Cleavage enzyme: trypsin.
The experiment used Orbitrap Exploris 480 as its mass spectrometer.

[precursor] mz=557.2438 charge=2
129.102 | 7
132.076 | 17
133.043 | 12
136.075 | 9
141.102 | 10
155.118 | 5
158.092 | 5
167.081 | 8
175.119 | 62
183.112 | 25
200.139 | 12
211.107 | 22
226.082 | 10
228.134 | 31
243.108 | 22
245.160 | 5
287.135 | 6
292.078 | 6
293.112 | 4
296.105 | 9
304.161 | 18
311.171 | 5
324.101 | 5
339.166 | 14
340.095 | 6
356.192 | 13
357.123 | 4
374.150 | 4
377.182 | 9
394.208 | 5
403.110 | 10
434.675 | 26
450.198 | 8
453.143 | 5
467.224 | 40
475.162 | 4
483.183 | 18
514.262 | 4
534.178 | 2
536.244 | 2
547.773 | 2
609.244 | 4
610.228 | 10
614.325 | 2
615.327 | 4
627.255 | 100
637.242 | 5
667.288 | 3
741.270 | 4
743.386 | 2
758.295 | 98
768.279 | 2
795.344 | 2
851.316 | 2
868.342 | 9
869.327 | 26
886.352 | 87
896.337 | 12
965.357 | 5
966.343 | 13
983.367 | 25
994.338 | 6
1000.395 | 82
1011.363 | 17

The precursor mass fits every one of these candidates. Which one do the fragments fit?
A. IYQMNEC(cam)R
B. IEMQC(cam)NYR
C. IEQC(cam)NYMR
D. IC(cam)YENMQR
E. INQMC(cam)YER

E, INQMC(cam)YER. Matched b and y ions per candidate: 3 for A, 2 for B, 2 for C, 2 for D and 9 for E.

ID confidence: confident
Marked peaks:
133.04 → immonium C(cam)
136.08 → immonium Y
158.09 → y1-NH3
175.12 → y1
200.14 → a2
211.11 → b2-NH3
228.13 → b2
243.11 → internal NQ
287.14 → y2-NH3
292.08 → internal MC(cam)
293.11 → internal YE
296.11 → internal C(cam)Y-CO
304.16 → y2
324.10 → internal C(cam)Y
339.17 → b3-NH3
356.19 → b3
374.15 → internal NQM
434.68 → y6-H2O^2
450.20 → y3-NH3
453.14 → internal C(cam)YE
467.22 → y3
534.18 → internal NQMC(cam)
609.24 → y4-H2O
610.23 → y4-NH3
627.26 → y4
741.27 → y5-NH3
758.30 → y5
868.34 → y6-H2O
869.33 → y6-NH3
886.35 → y6
983.37 → y7-NH3
1000.40 → y7